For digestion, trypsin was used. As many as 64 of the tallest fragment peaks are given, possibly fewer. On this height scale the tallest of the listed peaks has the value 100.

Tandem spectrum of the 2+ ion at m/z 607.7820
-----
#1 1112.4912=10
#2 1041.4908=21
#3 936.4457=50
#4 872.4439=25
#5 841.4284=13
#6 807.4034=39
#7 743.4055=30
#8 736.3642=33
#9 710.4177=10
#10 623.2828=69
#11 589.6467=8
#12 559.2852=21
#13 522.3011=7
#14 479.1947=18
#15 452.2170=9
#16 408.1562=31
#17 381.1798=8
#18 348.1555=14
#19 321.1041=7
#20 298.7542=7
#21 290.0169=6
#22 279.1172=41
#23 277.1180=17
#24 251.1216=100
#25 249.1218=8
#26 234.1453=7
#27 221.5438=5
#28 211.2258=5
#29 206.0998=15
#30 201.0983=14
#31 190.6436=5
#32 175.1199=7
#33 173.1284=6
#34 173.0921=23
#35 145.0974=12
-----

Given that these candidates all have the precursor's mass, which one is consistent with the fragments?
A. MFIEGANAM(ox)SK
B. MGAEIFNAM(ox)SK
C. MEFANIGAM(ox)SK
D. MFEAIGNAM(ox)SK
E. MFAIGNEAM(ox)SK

The answer is D, MFEAIGNAM(ox)SK.

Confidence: 99%
Assigned peaks: y2 (234.1453), internal FE-CO (249.1218), a2 (251.1216), internal FE (277.1180), b2 (279.1172), internal FEA (348.1555), y3 (381.1798), b3 (408.1562), y4 (452.2170), b4 (479.1947), y6-CH4SO (559.2852), y6 (623.2828), y7 (736.3642), y8-CH4SO (743.4055), y8 (807.4034), y9-CH4SO (872.4439), y9 (936.4457)